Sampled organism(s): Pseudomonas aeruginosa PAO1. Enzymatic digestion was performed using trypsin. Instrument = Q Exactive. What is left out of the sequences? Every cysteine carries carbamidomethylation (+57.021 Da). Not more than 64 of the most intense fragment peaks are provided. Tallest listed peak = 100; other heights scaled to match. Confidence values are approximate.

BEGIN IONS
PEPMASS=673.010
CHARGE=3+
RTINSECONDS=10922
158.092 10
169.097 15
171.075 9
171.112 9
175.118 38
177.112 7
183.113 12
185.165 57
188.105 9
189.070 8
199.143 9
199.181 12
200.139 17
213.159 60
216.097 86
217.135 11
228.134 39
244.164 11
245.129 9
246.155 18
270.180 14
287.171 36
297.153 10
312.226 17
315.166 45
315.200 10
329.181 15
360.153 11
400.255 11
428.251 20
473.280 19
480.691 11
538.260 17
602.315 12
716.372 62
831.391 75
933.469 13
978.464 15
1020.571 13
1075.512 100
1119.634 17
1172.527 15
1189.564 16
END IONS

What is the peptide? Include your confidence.
SGAVLVGMLNPFDNENIAR, confident, 99%

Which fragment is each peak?
158.092 y1-NH3+, 171.112 internal AV, 175.118 y1+, 185.165 internal VL-CO, 188.105 a3+, 189.070 internal GM, 200.139 internal LN-CO, 213.159 internal VL, 216.097 b3+, 217.135 internal ML-CO, 228.134 internal LN, 245.129 internal ML, 246.155 y2+, 270.180 internal LVG, 287.171 a4+, 297.153 b4-H2O+, 312.226 internal VLV, 315.166 b4+, 360.153 internal PFD, 400.255 a5+, 428.251 b5+, 473.280 y4+, 538.260 y9++, 716.372 y6+, 831.391 y7+, 978.464 y8+, 1075.512 y9+, 1172.527 y10-NH3+, 1189.564 y10+

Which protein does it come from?
NAD(P) transhydrogenase subunit alpha part 1 (pntAA, Q14T74), residues 85 to 103.

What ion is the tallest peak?
The annotation at m/z 1075.512 is y9+, which stands for the last 9 residues (PFDNENIAR), charge 1+.